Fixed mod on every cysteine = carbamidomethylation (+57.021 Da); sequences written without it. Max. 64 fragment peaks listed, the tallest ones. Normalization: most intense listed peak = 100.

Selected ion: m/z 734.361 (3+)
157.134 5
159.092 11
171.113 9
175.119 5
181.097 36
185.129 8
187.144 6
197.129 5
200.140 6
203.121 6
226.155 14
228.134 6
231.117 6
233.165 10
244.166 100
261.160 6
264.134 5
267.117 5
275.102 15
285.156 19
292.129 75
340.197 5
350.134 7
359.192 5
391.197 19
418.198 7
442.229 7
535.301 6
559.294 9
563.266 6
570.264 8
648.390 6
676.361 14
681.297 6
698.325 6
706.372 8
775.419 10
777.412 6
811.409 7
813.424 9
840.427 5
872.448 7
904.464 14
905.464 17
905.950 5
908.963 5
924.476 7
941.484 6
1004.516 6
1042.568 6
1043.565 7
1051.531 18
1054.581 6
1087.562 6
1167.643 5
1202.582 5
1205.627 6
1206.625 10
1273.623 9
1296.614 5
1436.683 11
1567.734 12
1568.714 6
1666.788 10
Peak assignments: 244.166 -> y2 | 292.129 -> b2 | 391.197 -> b3 | 275.102 -> b2-NH3 | 226.155 -> y2-H2O | 676.361 -> y6 | 813.424 -> y7 | 350.134 -> internal YAD | 941.484 -> y8 | 840.427 -> y14^2+ | 264.134 -> a2 | 905.950 -> y15^2+ | 1167.643 -> y10 | 359.192 -> y3
Suggested sequence: YQVMYADYLIQHGFIDPK - very high
Mods: none
Elemental formula: C104H149N23O28S
Explained intensity: 40%
Bonds covered: 9 of 17
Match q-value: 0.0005
Protein: Carboxypeptidase (PSYICH_LOCUS7862, A0A9P0CYJ4)
Neutral mass: 2200.061 Da
Residues whose order the peaks leave open: Y1-Q2, Y5-Y8, G13-I15, P17-K18

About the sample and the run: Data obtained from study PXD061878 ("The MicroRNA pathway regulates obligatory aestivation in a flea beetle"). Material from Psylliodes chrysocephalus was analysed. Experimental condition: material: whole body, adult females (pool of 4). The enzyme used for digestion was trypsin. The mass spectrometer used was Q Exactive, with HCD as the fragmentation method.